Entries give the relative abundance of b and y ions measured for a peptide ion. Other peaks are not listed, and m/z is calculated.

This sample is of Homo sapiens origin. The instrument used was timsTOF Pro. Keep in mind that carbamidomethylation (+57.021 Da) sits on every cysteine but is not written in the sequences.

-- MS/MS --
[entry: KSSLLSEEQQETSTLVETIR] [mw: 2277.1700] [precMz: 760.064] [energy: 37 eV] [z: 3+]
# mz;Relative;label
416.250;589;b4
501.759;1000;b9^2
510.290;619;y9^2
518.293;439;y4
529.334;515;b5
617.362;688;y5
730.446;572;y6
745.409;566;b7
831.415;555;b15^2
831.493;913;y7
831.913;688;y14^2
874.452;584;b8
875.429;318;y15^2
918.525;774;y8
1002.510;526;b9
1019.573;347;y9
1130.569;249;b10
1148.616;168;y10
1259.611;69;b11
1276.674;717;y11

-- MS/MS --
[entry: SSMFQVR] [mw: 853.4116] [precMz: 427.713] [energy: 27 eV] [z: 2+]
# mz;Relative;label
274.187;152;y2
402.246;225;y3
549.314;1000;y4
680.355;632;y5
767.387;134;y6

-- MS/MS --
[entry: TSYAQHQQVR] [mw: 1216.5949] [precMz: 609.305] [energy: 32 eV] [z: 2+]
# mz;Relative;label
352.150;1000;b3
402.246;861;y3
423.187;594;b4
530.305;946;y4
551.246;401;b5
667.363;326;y5
688.305;321;b6
795.422;888;y6
816.363;401;b7
866.459;792;y7
944.422;481;b8
1029.522;374;y8
1043.490;300;b9